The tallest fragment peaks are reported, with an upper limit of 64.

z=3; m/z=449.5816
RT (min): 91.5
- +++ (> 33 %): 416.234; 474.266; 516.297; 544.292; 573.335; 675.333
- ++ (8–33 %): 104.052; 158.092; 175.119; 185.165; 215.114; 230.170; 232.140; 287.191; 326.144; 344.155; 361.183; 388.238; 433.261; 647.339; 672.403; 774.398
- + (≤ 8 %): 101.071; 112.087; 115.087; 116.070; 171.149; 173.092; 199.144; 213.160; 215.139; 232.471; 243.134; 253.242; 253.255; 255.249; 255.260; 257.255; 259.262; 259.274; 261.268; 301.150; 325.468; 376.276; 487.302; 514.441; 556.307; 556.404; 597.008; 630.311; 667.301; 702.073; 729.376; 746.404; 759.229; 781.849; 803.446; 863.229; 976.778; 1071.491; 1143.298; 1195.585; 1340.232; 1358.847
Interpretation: (tmt)-GEQMVVIEGR
Confidence: 99%
Also possible: none
Chemical formula: C54[13C]4H100N15[15N]O18S
Calculated mass: 1345.7227 Da
Mass error: +0.2 ppm
Explained intensity: 78%
Backbone bonds with an ion: 9 of 9
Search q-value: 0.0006
Observed mass: 1345.723 Da
Order taken from the database: none
Peak labels: Q immonium at 101.071, M immonium at 104.052, R-17 immonium at 112.087, y1-17 at 158.092, int VV-28 at 171.149, y1 at 175.119, int VI-28 at 185.165, int VV at 199.144, int VI at 213.160, y2-17 at 215.114, int IE-28 at 215.139, intact tag at 230.170, y2 at 232.140, int IE at 243.134, b1 at 287.191, y3-17 at 344.155, y3 at 361.183, a2 at 388.238, b2 at 416.234, y4 at 474.266, a3 at 516.297, b3 at 544.292, y5-17 at 556.307, y5 at 573.335, a4 at 647.339, y6 at 672.403, b4 at 675.333, a5 at 746.404, b5 at 774.398, y7 at 803.446

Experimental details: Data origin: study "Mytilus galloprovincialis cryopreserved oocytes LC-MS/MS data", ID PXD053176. The sample was prepared from Mytilus galloprovincialis. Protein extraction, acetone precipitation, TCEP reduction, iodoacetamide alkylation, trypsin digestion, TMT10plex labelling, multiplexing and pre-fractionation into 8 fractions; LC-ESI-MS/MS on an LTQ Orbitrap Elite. Sample details: material: oocytes; multiplexed conditions: seawater control, DMSO 1.5 M, ethylene glycol 1.5 M, each cryoprotectant with flash freezing or monitored slow freezing; fraction: 2. Proteolysis was carried out with trypsin. Recorded on LTQ Orbitrap Elite.